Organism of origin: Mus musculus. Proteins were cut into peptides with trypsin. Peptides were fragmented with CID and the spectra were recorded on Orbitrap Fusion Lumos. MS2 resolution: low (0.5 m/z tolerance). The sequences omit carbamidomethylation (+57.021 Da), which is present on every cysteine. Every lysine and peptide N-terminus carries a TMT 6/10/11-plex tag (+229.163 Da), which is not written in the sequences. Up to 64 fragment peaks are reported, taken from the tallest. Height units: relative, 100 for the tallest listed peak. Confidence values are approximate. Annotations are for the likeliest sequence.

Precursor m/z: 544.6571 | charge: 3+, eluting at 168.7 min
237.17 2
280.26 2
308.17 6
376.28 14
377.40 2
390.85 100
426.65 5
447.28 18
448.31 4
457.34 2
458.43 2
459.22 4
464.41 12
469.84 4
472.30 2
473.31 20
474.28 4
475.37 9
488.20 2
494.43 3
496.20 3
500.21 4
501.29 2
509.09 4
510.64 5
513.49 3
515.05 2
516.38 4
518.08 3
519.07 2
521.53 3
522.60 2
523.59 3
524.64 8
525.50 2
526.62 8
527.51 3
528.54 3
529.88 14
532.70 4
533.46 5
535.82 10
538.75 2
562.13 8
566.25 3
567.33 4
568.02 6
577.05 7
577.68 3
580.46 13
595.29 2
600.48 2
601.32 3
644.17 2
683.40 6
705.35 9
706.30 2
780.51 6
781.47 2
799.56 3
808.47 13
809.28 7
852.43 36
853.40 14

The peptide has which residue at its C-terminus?
K, that is, lysine.

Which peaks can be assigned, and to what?
- y1+, 376.28
- y2+, 473.31
- y4+, 683.40
- y5+, 780.51
- y5++, 390.85
- y6++, 464.41
- b4+, 705.35
- b5+, 852.43
- b6++, 475.37
- b8++, 580.46
- b2-NH3+, 488.20
- y1+ 13C, 377.40
- y2+ 13C, 474.28
- b4+ 13C, 706.30
- y5+ 13C, 781.47
- b5+ 13C, 853.40

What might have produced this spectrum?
{"M[Oxidation]QSIFPPIPK": "99%"}

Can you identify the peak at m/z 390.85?
The identity of the m/z 390.85 peak is y5++: the last 5 residues (PPIPK), charge 2+.

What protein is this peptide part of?
Transmembrane protein 242 (Tmem242, Q8VCR3), residues 116 to 125.

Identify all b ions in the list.
b4, b5, b6 and b8.